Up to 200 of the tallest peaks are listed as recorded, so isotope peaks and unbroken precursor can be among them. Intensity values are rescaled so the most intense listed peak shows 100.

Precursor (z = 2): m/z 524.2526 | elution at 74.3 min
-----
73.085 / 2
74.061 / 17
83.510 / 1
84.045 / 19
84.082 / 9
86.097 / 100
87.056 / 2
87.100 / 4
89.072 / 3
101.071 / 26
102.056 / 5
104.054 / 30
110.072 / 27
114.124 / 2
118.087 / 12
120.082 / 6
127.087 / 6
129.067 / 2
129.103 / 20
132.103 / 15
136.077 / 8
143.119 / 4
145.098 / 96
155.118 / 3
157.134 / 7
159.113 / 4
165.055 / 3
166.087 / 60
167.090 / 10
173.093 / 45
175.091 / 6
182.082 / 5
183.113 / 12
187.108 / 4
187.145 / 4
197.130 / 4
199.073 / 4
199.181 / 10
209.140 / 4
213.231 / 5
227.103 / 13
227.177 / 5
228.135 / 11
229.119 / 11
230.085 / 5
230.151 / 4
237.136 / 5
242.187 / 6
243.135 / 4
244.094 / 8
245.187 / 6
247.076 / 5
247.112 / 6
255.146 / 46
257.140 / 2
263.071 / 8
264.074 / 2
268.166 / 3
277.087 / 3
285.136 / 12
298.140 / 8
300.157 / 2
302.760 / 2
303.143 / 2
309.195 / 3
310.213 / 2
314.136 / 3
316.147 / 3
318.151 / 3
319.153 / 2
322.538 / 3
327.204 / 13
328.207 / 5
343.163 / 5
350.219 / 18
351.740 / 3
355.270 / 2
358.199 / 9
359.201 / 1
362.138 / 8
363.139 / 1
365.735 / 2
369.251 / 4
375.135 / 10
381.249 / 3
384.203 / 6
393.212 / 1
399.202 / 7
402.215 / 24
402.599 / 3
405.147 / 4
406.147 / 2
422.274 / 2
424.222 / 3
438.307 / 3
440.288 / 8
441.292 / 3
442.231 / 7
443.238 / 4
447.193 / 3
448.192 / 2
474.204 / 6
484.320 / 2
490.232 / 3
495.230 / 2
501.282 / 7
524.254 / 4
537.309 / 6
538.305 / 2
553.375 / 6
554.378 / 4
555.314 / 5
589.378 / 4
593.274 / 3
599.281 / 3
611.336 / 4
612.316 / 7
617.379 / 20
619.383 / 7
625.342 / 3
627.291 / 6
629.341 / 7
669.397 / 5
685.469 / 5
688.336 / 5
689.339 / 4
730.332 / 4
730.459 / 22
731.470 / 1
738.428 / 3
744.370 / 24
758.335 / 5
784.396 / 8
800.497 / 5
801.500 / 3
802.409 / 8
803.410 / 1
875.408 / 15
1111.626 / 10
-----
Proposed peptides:
1. TAMDQVFHV	99%
Elemental formula: C46H70N12O14S
Explained intensity: 37%
Protein's organism: Homo sapiens
Stretches of unproven order: T1-A2
Ion assignments: 118.09 [y(1)+] | 255.15 [y(2)+] | 402.22 [y(3)+] | 501.28 [y(4)+] | 629.34 [y(5)+] | 744.37 [y(6)+] | 875.41 [y(7)+] | 173.09 [b(2)+] | 237.14 [y(2)-H2O+] | 384.20 [y(3)-H2O+] | 612.32 [y(5)-NH3+] | 74.06 [a(1)+] | 145.10 [a(2)+] | 524.25 [parent++] | 343.16 [DQV internal] | 375.14 [MDQ internal] | 474.20 [MDQV internal] | 490.23 [DQVF internal] | 84.05 [imm Q-NH3] | 101.07 [imm Q] | 104.05 [imm M] | 110.07 [imm H] | 120.08 [imm F]

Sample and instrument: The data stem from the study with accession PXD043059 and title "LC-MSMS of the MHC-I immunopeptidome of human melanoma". Sample origin: Homo sapiens. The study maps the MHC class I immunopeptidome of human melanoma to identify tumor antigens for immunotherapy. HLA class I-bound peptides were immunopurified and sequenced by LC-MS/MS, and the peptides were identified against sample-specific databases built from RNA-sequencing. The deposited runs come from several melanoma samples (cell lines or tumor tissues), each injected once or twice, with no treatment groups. Keep in mind that nobody digested this sample with a protease before measuring it. MS instrument: orbitrap.